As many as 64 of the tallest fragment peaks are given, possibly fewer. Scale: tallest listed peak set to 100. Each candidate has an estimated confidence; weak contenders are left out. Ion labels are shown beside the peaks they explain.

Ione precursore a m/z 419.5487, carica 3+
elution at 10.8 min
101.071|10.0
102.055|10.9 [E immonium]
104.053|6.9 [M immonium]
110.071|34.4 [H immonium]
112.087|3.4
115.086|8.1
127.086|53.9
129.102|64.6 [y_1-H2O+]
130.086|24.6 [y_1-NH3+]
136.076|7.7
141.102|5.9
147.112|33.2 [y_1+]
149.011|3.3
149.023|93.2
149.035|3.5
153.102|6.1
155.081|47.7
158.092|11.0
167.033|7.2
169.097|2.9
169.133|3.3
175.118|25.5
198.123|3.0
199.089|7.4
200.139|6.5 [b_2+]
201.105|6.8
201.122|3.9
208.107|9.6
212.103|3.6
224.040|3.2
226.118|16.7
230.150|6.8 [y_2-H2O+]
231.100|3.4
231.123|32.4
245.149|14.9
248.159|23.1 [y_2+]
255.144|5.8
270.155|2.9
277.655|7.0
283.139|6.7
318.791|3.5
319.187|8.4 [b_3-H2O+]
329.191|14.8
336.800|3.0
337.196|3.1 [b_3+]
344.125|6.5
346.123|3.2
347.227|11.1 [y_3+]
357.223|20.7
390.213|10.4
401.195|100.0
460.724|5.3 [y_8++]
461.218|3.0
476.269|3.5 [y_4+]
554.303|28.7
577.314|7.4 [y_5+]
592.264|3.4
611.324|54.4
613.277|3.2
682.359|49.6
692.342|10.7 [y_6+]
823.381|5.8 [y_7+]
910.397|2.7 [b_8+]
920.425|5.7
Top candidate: AKHPMDTEVTK (99%)
Modified residues: none; Chemical formula: C53H89N15O18S; Monoisotopic mass: 1255.6231 Da; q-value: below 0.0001; Source protein: AP-2 complex subunit alpha-2 (AP2A2, O94973); Protein positions: 857-867; Species: Homo sapiens; Precursor neutral mass: 1255.624 Da; Residues whose order the peaks leave open: A1-K2

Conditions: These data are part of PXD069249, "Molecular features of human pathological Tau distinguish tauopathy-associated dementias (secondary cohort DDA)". The sample under study is from Homo sapiens. Experimental condition: material: brain tissue, Brodmann area 39; extract: sarkosyl-insoluble fraction; clinical group: corticobasal degeneration. Enzyme: trypsin. Mass spectrometer: Q Exactive HF. Fragmentation method: HCD.